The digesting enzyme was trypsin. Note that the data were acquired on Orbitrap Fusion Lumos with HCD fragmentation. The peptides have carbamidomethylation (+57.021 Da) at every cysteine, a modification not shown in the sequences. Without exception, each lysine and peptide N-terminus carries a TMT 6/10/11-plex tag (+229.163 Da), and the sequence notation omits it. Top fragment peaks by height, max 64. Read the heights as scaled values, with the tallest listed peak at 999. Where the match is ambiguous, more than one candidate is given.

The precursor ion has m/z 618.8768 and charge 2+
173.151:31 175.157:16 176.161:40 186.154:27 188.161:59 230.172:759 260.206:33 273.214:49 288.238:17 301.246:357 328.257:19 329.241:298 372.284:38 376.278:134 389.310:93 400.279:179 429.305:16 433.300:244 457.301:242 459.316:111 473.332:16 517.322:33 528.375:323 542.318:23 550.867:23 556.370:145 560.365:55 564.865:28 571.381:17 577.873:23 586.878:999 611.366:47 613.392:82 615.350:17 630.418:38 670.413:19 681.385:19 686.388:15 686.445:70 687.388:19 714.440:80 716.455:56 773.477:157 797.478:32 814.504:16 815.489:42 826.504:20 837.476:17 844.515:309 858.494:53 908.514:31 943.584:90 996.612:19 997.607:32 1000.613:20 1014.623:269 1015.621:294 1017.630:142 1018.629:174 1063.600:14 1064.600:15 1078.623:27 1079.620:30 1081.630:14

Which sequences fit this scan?
* VAGVGTM(+15.99)K - 99%

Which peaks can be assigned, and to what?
{"586.878": "precursor-CH4SO^2+", "230.172": "tag ion", "301.246": "a1", "528.375": "a4", "844.515": "y7-CH4SO", "329.241": "b1", "457.301": "b3", "400.279": "b2", "773.477": "y6-CH4SO", "556.370": "b4", "376.278": "y1", "459.316": "y2-CH4SO", "613.392": "b5", "714.440": "b6", "686.445": "a6", "716.455": "y5-CH4SO", "560.365": "y3-CH4SO", "372.284": "a2", "797.478": "b7-CH4SO", "908.514": "y7", "681.385": "y4", "837.476": "y6", "429.305": "a3"}

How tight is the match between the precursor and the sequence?
Since the calculated m/z is 618.8729, the error works out to +6.2 ppm.

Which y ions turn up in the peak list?
y1, y4, y6 and y7.

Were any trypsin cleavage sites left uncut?
No missed sites.

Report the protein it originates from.
SNARE associated Golgi protein (Dhaf_1150, B8G0Z4), residues 142 to 149.